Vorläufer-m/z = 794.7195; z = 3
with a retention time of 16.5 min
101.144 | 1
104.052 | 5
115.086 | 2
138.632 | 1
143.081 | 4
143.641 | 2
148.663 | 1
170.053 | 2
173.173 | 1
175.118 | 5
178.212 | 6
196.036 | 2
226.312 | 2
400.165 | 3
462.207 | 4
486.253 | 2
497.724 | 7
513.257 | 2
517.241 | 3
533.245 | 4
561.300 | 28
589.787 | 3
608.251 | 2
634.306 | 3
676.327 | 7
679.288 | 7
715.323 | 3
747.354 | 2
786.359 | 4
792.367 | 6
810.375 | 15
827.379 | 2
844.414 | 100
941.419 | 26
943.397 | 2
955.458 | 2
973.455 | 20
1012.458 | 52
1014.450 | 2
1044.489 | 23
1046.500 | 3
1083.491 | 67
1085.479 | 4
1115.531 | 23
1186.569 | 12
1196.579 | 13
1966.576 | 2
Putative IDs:
#1 EPAPC[Carbamidomethyl]AALMAALAAAEPADSGLER	firm
Monoisotopic mass: 2381.1355 Da; Error: +0.5 ppm; Matched intensity: 87%; Bond coverage: 13 of 23; Residues the ladder does not order: E1-L8, S20-E23
Annotation: 104.052 (imm M) | 115.086 (internal AA-CO) | 143.081 (internal AA) | 175.118 (y1) | 400.165 (internal APC[Carbamidomethyl]A) | 561.300 (y5) | 608.251 (b6-H2O) | 676.327 (y6) | 679.288 (b7-H2O) | 747.354 (y7) | 792.367 (b8-H2O) | 810.375 (b8) | 827.379 (y8-NH3) | 844.414 (y8) | 941.419 (b9) | 955.458 (y9-H2O) | 973.455 (y9) | 1012.458 (b10) | 1044.489 (y10) | 1083.491 (b11) | 1115.531 (y11) | 1186.569 (y12) | 1196.579 (b12)

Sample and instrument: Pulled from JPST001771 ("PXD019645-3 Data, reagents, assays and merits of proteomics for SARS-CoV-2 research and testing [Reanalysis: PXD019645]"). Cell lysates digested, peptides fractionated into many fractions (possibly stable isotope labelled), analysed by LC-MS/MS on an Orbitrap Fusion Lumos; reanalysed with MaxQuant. Sample conditions: material: cells. Proteolysis: trypsin. The instrument in this experiment was Orbitrap Fusion Lumos.